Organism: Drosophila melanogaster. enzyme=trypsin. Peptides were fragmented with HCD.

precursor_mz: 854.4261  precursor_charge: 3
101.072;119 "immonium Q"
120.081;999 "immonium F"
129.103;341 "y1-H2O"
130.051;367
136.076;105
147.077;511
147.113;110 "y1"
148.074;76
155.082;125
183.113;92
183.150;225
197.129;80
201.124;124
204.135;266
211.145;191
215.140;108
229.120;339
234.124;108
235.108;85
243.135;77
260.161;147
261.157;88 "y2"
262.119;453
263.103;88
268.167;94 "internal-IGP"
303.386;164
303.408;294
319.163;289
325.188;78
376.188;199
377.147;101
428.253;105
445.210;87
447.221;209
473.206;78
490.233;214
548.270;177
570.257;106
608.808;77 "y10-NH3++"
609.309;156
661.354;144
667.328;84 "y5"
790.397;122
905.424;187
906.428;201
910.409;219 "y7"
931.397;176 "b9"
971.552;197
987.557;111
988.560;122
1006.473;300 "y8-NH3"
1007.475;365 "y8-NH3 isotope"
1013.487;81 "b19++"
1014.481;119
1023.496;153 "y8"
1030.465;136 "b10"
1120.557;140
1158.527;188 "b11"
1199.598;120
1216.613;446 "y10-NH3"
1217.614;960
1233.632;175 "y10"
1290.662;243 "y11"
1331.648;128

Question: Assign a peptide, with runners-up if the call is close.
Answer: KIGDGQGC(cam)DVQIGPLINEMQFNK
Match probability: 0.99

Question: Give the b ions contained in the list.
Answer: b9, b10, b11 and b19.

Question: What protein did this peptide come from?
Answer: Succinate-semialdehyde dehydrogenase (Ssadh, Q9VBP6), residues 339 to 361.

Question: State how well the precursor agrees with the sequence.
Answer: Expected m/z 854.4211; deviation +5.9 ppm.